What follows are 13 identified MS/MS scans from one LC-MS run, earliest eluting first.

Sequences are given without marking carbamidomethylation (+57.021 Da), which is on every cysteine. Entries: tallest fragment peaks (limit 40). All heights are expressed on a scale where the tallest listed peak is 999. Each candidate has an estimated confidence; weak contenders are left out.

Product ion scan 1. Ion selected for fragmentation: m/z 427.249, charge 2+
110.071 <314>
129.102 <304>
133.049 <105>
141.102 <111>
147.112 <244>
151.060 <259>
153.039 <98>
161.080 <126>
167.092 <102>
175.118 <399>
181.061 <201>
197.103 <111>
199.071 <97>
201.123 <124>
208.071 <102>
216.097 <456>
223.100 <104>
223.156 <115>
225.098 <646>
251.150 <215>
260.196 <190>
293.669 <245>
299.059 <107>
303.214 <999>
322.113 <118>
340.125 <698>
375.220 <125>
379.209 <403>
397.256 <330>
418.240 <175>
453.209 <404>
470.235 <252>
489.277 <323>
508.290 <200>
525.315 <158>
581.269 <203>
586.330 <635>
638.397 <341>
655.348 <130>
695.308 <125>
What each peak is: 110.071 [imm H], 129.102 [y1-H2O], 147.112 [y1], 199.071 [b2-NH3], 216.097 [b2], 260.196 [y2], 375.220 [y6-NH3++], 379.209 [int(IQH)], 397.256 [y3], 418.240 [precursor-H2O++], 508.290 [y4-NH3], 525.315 [y4], 638.397 [y5]
Top hit: SQIQHLK
Posterior probability: 99%
Further peaks fit a co-eluting peptide: SHDLQNPADKR/3 at m/z 427.55, with 175.118 [y1], 225.098 [b2], 303.214 [y2], 340.125 [b3], 453.209 [b4], 489.277 [y4], 581.269 [b5], 586.330 [y5], 695.308 [b6]

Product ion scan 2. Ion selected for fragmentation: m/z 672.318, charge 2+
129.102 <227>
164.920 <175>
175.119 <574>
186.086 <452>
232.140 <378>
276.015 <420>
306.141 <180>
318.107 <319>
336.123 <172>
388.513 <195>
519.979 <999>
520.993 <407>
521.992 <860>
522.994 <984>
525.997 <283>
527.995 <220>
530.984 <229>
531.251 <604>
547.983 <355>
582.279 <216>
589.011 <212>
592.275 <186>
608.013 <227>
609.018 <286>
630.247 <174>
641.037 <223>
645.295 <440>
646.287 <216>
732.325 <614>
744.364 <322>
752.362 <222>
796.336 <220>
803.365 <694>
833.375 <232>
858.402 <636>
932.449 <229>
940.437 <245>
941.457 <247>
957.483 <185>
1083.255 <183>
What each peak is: 175.119 [y1], 186.086 [b2], 232.140 [y2], 531.251 [y5], 645.295 [y6], 744.364 [y7], 858.402 [y8], 940.437 [y9-NH3], 957.483 [y9]
Top hit: GQSNVNVNPSDGR
Posterior probability: 99%

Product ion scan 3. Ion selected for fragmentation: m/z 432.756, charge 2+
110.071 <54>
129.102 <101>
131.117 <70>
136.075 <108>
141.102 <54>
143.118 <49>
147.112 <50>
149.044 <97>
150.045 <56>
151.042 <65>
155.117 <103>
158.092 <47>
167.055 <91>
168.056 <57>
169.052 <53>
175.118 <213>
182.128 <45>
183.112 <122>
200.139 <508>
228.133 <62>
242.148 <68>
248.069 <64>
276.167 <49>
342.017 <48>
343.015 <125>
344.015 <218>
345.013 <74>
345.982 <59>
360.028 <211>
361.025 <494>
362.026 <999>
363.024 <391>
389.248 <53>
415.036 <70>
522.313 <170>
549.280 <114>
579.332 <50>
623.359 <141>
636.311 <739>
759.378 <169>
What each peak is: 110.071 [imm H], 158.092 [y1-NH3], 175.118 [y1], 242.148 [b2], 522.313 [y4], 623.359 [y5]
Top hit: LQTPHLR
Posterior probability: 90%

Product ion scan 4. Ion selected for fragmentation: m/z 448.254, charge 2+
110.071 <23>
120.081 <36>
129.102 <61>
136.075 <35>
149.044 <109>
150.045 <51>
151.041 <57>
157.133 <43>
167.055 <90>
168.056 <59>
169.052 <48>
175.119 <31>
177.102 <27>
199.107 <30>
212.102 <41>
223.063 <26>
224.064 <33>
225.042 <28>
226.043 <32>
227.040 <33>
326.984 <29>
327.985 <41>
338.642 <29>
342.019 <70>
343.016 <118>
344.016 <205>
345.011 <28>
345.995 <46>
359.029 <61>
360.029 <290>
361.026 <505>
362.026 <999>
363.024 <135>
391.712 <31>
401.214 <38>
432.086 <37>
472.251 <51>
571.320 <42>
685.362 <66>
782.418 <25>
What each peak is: 175.119 [y1], 391.712 [y7++], 401.214 [y3], 472.251 [y4], 571.320 [y5], 685.362 [y6], 782.418 [y7]
Top hit: LPNVAPER
Posterior probability: 90%

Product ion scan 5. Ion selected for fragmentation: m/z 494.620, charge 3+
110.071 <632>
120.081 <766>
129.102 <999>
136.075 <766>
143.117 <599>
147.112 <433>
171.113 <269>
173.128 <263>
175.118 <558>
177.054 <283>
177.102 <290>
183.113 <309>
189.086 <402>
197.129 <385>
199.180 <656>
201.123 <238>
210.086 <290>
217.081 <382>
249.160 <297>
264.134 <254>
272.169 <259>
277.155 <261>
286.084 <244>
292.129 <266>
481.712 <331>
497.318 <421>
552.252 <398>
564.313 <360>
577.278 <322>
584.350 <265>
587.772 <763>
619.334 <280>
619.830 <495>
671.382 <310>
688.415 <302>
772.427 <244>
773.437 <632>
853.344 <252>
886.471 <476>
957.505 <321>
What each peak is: 175.118 [y1], 199.180 [a2], 249.160 [y4++], 272.169 [y2], 497.318 [y4], 564.313 [y11++], 584.350 [y5], 619.334 [y12-H2O++], 619.830 [y12-NH3++], 671.382 [y6], 772.427 [y7], 886.471 [y8], 957.505 [y9]
Top hit: LLQGLANTSSPKPR
Posterior probability: 99%

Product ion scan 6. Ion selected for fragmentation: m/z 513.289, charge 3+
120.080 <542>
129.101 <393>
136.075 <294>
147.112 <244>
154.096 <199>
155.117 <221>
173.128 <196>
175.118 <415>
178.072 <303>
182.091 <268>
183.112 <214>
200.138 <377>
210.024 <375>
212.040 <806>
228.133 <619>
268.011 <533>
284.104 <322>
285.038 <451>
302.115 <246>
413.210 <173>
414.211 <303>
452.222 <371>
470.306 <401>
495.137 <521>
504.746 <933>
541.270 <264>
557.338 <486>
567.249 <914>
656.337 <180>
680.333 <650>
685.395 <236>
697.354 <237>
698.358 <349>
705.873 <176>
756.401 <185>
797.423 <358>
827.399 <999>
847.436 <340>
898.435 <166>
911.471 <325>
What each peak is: 136.075 [imm Y], 175.118 [y1], 414.211 [b3], 470.306 [y4], 557.338 [y5], 685.395 [y6], 756.401 [b6]
Top hit: IYHLQTPQSPVVR
Posterior probability: 90%
Further peaks fit a co-eluting peptide: QAFLDNYR/2 at m/z 513.75, with 452.222 [y3], 567.249 [y4], 680.333 [y5], 827.399 [y6], 898.435 [y7]

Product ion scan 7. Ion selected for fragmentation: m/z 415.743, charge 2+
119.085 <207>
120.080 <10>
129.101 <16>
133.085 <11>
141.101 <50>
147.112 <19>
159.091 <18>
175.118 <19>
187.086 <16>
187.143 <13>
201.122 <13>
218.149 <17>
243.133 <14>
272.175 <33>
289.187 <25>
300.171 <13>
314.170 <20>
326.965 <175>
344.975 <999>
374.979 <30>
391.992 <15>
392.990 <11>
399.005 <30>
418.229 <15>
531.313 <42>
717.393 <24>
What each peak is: 129.101 [y1-H2O], 147.112 [y1], 159.091 [imm W], 201.122 [y2-NH3], 218.149 [y2], 272.175 [a2], 289.187 [y3], 300.171 [b2], 418.229 [y4], 531.313 [y5], 717.393 [y6]
Top hit: LWLEAAK
Posterior probability: 90%

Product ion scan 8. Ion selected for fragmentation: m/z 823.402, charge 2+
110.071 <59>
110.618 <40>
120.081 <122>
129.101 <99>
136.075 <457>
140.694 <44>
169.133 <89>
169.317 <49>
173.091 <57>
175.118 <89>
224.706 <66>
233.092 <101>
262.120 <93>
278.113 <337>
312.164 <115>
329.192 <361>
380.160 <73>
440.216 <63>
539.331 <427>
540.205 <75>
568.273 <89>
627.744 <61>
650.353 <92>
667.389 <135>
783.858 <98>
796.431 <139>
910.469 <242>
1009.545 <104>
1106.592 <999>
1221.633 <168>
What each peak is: 120.081 [imm F], 136.075 [imm Y], 175.118 [y1], 262.120 [int(NF)], 278.113 [b2], 312.164 [y3-NH3], 329.192 [y3], 440.216 [int(PVNE)], 539.331 [y5], 540.205 [b4], 568.273 [int(PVNEQ)], 650.353 [y6-NH3], 667.389 [y6], 796.431 [y7], 910.469 [y8], 1009.545 [y9], 1106.592 [y10], 1221.633 [y11]
Top hit: YNFDPVNEQPLPGR
Posterior probability: 99%

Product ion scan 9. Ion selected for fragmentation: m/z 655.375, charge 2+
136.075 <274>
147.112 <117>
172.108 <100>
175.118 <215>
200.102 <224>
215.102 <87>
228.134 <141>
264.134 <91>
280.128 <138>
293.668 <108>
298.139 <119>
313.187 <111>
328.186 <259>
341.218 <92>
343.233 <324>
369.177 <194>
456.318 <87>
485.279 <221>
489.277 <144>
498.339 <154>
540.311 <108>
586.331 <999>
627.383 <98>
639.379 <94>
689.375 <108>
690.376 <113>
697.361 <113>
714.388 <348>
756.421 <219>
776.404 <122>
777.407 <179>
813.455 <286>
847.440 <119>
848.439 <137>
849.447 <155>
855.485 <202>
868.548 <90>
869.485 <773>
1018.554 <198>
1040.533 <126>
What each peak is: 175.118 [y1], 215.102 [b2], 328.186 [b3], 639.379 [b6], 869.485 [y8]
Top hit: VDLLPTQISPAR
Posterior probability: 90%
Further peaks fit a co-eluting peptide: QALQEAVILPVK/2 at m/z 654.90, with 147.112 [y1], 200.102 [b2], 313.187 [b3], 343.233 [y3], 456.318 [y4], 868.548 [y8]

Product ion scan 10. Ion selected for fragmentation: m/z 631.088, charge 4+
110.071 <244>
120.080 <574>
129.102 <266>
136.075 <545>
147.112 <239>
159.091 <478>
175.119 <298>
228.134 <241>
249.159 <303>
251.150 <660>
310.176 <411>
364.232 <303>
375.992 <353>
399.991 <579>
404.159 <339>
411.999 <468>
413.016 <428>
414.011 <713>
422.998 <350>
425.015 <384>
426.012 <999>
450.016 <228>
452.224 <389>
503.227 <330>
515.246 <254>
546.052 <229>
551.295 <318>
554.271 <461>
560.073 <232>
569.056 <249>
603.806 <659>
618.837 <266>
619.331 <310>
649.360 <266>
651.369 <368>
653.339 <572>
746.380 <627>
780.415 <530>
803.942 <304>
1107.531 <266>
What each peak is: 110.071 [imm H], 129.102 [y1-H2O], 136.075 [imm Y], 147.112 [y1], 251.150 [b2], 310.176 [y2], 364.232 [b3], 618.837 [y11++], 649.360 [b6], 651.369 [y5], 780.415 [y6]
Top hit: LHLGEVVTTHPTVGSNVEELVYK
Posterior probability: 90%

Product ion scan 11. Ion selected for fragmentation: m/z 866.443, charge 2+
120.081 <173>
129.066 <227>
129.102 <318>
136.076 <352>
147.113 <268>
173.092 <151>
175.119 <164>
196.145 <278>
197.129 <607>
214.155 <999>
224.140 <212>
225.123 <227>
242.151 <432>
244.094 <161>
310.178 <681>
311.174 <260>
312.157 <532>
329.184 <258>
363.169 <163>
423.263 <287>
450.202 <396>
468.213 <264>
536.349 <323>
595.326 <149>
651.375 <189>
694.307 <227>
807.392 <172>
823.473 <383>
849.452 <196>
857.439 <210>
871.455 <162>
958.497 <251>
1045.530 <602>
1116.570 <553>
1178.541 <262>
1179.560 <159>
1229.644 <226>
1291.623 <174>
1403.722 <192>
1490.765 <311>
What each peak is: 129.102 [y1-H2O], 136.076 [imm Y], 147.113 [y1], 214.155 [a2], 224.140 [b2-H2O], 225.123 [b2-NH3], 242.151 [b2], 310.178 [y2], 311.174 [b3-H2O], 312.157 [b3-NH3], 329.184 [b3], 423.263 [y3], 536.349 [y4], 651.375 [y5], 857.439 [precursor-H2O++], 871.455 [y7], 958.497 [y8], 1045.530 [y9], 1116.570 [y10], 1178.541 [b12-H2O], 1229.644 [y11], 1291.623 [b13-H2O], 1403.722 [y13], 1490.765 [y14]
Top hit: QLSSSLASSGYDLIYK
Posterior probability: 99%

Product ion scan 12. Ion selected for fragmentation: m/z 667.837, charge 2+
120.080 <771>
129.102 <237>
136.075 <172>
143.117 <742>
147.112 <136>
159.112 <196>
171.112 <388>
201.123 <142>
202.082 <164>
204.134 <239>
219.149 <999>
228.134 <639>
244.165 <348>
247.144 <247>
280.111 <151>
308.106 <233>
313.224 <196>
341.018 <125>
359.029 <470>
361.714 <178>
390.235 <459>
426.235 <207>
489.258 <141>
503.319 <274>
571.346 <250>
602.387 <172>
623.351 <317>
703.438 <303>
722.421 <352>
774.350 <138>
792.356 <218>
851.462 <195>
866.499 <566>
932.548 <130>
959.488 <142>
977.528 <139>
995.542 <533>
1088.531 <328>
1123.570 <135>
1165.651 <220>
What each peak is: 120.080 [imm F], 129.102 [y1-H2O], 147.112 [y1], 219.149 [a2], 244.165 [y2], 247.144 [b2], 959.488 [y8], 1088.531 [y9]
Top hit: FVEDLNEMLPK
Posterior probability: 90%
Further peaks fit a co-eluting peptide: GLGLEYTVISVGK/2 at m/z 668.38, with 171.112 [b2], 204.134 [y2], 228.134 [b3], 390.235 [y4], 503.319 [y5], 602.387 [y6], 703.438 [y7], 866.499 [y8], 995.542 [y9], 1165.651 [y11]

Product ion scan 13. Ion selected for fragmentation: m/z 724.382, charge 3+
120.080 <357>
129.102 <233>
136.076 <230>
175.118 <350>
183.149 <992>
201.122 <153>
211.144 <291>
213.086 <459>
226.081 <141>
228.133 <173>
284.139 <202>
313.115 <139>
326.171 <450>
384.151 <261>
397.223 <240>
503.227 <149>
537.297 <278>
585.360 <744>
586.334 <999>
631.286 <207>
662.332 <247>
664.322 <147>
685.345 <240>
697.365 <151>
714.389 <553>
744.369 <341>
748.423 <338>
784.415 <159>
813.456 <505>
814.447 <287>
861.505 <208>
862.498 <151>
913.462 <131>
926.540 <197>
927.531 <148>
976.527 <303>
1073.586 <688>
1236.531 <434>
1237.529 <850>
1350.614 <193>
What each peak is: 129.102 [y1-H2O], 136.076 [imm Y], 326.171 [int(PDL)], 397.223 [int(PWL)], 537.297 [y9++], 585.360 [y5], 685.345 [b5], 748.423 [y6], 784.415 [b6], 861.505 [y7], 913.462 [b7], 976.527 [y8], 1073.586 [y9]
Top hit: CKPWLVENAPDLYPDLLK
Posterior probability: 90%

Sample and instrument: This one is from Arabidopsis thaliana. Two-week-old PRR9:PRR9-GFP seedlings, 5 h blue light; GFP-Trap immunoprecipitation, on-bead trypsin digestion; 20 cm EASY-Spray C18 nanoLC, 75 min gradient; Orbitrap Fusion Lumos DDA with HCD; Proteome Discoverer 2.4 with phosphorylation as variable modification. Enzyme used for proteolysis: trypsin. Instrument used: Orbitrap Fusion Lumos. Fragmentation used: HCD.